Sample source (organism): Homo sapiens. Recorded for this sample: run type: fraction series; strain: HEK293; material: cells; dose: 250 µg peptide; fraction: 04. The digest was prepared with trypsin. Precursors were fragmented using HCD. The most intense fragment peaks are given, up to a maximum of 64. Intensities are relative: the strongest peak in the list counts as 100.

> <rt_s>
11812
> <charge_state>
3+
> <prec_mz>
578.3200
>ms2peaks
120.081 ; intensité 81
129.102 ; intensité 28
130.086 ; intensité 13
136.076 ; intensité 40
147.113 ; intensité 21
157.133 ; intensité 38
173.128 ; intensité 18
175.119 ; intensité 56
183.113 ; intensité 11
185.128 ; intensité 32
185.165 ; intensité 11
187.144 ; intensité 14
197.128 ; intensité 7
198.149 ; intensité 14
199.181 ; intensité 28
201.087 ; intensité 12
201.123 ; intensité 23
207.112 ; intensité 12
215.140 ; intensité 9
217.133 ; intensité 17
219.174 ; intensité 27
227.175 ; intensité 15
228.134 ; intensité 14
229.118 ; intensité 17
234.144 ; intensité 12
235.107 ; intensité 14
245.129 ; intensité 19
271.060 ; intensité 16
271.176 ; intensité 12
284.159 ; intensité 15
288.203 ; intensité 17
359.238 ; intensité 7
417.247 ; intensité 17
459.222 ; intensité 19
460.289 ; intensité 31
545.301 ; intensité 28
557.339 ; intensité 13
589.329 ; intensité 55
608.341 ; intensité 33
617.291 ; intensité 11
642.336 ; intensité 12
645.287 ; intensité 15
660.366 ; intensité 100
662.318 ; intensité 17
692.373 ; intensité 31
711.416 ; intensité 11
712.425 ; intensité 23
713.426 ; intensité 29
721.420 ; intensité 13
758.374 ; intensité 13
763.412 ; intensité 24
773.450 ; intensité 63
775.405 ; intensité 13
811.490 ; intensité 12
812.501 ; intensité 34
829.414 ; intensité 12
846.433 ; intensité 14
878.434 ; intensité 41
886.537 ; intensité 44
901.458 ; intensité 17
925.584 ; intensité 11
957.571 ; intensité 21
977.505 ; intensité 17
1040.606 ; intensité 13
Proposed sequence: LAYAENIALLAETALR selected as M+1 (prob. 0.85)
Mods: none
Formula: C78H130N20O24
Bond coverage: 11 of 15
Source protein: Phosphoinositide 3-kinase regulatory subunit 4 (PIK3R4, Q99570)
Organism: Homo sapiens
Neutral mass: 1731.938 Da (M+1 peak)
Fragment assignments:
imm. Y: 136.076
a2: 157.133
y1: 175.119
b2: 185.128
int LL-28: 199.181
int AE: 201.087
int AY-28: 207.112
int LL: 227.175
int NI: 228.134
int AY: 235.107
y2-17: 271.176
y2: 288.203
y3: 359.238
y4: 460.289
y5: 589.329
b6-17: 645.287
y6: 660.366
b6: 662.318
b7-17: 758.374
y7: 773.450
b7: 775.405
b8-17: 829.414
b8: 846.433
y8: 886.537
y9: 957.571